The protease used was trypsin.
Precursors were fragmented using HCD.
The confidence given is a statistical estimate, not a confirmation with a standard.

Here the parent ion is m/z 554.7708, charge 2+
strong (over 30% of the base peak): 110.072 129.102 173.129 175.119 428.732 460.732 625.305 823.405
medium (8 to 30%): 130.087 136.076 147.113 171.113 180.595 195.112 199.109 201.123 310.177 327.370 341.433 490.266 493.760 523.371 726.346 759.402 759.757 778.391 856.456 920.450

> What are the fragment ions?
147.113 y1, 310.177 y2, 625.305 y5, 726.346 y6, 823.405 y7, 920.450 y8, 460.732 y8++, 129.102 y1-H2O, 130.087 y1-NH3, 759.402 y7-CH4SO, 856.456 y8-CH4SO, 428.732 y8-CH4SO++, 171.113 int(PT-CO), 195.112 int(PP), 199.109 int(PT), 136.076 imm. Y

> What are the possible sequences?
TSPPTPAM[Oxidation]YK 0.99